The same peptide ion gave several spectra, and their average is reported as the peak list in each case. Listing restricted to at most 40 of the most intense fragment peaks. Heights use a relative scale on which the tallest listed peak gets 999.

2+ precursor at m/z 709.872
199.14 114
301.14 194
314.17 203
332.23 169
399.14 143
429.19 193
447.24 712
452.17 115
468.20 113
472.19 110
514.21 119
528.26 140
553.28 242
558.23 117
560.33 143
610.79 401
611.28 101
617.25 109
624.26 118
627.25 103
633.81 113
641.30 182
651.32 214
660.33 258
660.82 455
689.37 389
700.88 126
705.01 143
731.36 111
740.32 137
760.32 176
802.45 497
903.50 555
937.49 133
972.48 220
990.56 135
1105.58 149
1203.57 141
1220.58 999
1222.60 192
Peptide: VVDDSTLEIN[Deamidated]GKK (very high)
PTMs: deamidation on N10 | Formula: C60H103N15O24 | Monoisotopic mass: 1417.7300 Da | Backbone bonds with an ion: 10 of 12 | Stretches of unproven order: G11-K13
Fragment matches: 332.23 [y3], 447.24 [y4], 560.33 [y5], 689.37 [y6], 802.45 [y7], 903.50 [y8], 990.56 [y9], 1105.58 [y10], 553.28 [y10++], 1220.58 [y11], 610.79 [y11++], 660.33 [y12++], 199.14 [b2], 314.17 [b3], 429.19 [b4], 617.25 [b6], 972.48 [b9], 1203.57 [y11-NH3], 651.32 [y12-H2O++], 700.88 [parent-H2O++], 301.14 [internal N[Deamidated]GK]

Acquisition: The material is from Zea mays. The fragments were produced by CID.